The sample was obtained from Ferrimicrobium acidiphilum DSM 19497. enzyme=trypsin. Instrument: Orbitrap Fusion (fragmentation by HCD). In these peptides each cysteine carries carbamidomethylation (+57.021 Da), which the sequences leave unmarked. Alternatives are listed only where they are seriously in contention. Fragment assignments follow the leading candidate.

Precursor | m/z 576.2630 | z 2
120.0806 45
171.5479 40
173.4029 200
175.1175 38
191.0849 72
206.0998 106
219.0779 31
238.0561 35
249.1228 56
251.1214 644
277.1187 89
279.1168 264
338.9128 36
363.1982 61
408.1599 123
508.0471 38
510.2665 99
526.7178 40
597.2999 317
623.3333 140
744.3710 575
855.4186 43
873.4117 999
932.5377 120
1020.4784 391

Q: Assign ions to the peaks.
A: 175.12 y1 +R | 363.20 y3 +TS | 510.27 y4 +F | 597.30 y5 +S | 744.37 y6 +F | 873.41 y7 +E | 1020.48 y8 +F | 279.12 b2 +MF | 408.16 b3 +E | 251.12 a2 | 249.12 FT internal | 277.12 FE internal | 120.08 immonium F

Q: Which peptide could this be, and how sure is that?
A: MFEFSFTSR
Assignment confidence: 99%
Other contenders: none found

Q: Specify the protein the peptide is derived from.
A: NADH-quinone oxidoreductase subunit I (nqo9, A0A0D8FXH4), residues 118 to 126.

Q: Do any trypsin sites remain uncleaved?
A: Zero missed sites.

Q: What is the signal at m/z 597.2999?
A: That peak, m/z 597.2999, is y5: the last 5 residues (SFTSR), charge 1+.

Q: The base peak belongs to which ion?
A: At m/z 873.4117 the ion is y7, which denotes the last 7 residues (EFSFTSR), charge 1+.